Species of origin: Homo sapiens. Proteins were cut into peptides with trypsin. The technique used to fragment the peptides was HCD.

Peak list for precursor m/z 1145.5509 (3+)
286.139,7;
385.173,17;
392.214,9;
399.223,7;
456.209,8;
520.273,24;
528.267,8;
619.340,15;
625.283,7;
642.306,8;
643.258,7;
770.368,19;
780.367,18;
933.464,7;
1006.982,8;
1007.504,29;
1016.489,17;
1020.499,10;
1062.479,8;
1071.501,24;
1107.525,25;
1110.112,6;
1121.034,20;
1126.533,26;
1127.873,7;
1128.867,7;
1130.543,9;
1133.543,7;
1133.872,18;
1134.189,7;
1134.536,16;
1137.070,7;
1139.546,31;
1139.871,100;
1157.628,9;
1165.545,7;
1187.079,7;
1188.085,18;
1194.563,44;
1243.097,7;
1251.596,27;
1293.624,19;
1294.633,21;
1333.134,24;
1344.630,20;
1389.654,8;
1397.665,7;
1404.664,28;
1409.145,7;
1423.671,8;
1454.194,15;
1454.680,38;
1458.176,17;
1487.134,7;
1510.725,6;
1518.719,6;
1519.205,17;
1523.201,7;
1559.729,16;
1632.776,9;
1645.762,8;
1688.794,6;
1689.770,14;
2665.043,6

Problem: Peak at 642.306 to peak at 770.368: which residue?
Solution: The spacing of 128.062 matches glutamine (Q), whose residue mass is 128.059.

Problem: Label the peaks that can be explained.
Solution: 286.139 = b2 | 392.214 = y4 | 399.223 = b3 | 520.273 = y5 | 528.267 = b4 | 619.340 = y6 | 625.283 = b5-NH3 | 642.306 = b5 | 770.368 = b6 | 780.367 = y15^2+ | 933.464 = y9 | 1006.982 = b16^2+ | 1020.499 = y10 | 1062.479 = b8 | 1071.501 = b17^2+ | 1107.525 = y11 | 1121.034 = b18^2+ | 1139.546 = parent-H2O^3+ | 1139.871 = parent-NH3^3+ | 1187.079 = y22^2+ | 1194.563 = y12 | 1243.097 = y23-NH3^2+ | 1251.596 = b21^2+ | 1293.624 = y13 | 1294.633 = y13 13C | 1333.134 = y24^2+ | 1404.664 = b11 | 1454.194 = y26^2+ | 1458.176 = b25^2+ | 1518.719 = y27^2+ | 1559.729 = y15 | 1632.776 = y29^2+ | 1688.794 = y16

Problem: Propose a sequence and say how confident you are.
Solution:
- (ac)-KDIENQYETQITQIEHEVSSSGQEVQSSAK (confident)

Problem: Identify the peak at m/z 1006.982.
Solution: Peak m/z 1006.982 -> b16^2+: the first 16 residues (KDIENQYETQITQIEH), charge 2+.

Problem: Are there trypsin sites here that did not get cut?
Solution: Missed sites: 1, after K1.

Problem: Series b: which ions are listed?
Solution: b2, b3, b4, b5, b6, b8, b11, b16, b17, b18, b21 and b25.

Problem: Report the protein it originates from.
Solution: Keratin, type I cytoskeletal 9 (KRT9, P35527), residues 339 to 368.